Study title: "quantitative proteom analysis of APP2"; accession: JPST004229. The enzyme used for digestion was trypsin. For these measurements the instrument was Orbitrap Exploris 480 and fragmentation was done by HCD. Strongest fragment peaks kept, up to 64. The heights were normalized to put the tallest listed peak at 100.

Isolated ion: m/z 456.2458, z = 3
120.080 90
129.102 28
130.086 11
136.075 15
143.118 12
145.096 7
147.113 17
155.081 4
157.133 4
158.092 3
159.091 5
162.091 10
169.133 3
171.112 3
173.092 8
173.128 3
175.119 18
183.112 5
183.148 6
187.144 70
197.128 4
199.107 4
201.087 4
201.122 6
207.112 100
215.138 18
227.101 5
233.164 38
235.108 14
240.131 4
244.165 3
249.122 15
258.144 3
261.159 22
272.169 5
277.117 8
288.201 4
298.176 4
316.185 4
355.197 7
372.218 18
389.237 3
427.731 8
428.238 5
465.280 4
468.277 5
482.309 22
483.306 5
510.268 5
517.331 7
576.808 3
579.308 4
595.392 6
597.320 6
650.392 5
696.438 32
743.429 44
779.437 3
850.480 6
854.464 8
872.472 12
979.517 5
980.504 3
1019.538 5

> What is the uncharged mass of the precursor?
1365.716 Da, from (m/z − 1.00728) × 3.

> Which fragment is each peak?
147.11 = y1 +K | 389.24 = y3 +LE | 517.33 = y4 +K | 743.43 = y6 +PE | 372.22 = y6++ | 872.47 = y7 +E | 1019.54 = y8 +F | 510.27 = y8++ | 235.11 = b2 +SF | 129.10 = y1-H2O | 130.09 = y1-NH3 | 258.14 = y2-H2O | 854.46 = y7-H2O | 427.73 = y7-H2O++ | 207.11 = a2 | 199.11 = EP-CO internal | 227.10 = EP internal | 233.16 = FL-CO internal | 249.12 = FE-CO internal | 261.16 = FL internal | 277.12 = FE internal | 355.20 = PEK internal | 468.28 = PEKL internal | 597.32 = PEKLE internal | 120.08 = imm F

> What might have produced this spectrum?
SFLFEPEKLEK (near certain)
Looks chimeric with: TITLPPLR/2 at m/z 455.79, with 175.12 = y1 | 215.14 = b2 | 288.20 = y2 | 316.19 = b3 | 482.31 = y4 | 595.39 = y5 | 696.44 = y6